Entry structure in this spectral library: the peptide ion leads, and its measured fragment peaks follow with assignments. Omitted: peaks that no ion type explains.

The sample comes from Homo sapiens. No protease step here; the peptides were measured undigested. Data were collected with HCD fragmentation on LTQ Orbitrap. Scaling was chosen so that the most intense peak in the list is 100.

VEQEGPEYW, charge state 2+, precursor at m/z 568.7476
136.075 58.5 imm. Y
159.091 32.0 imm. W
201.122 9.4 a2
205.096 100.0 y1
229.117 15.7 b2
284.123 14.4 EGP internal
357.176 10.5 b3
368.159 51.2 y2
390.164 12.4 PEY internal
413.165 7.1 EGPE internal
447.184 6.7 GPEY internal
486.218 10.3 b4
594.253 8.5 y4
651.276 9.0 y5
769.333 25.0 b7
932.396 13.1 b8
P(correct): 99%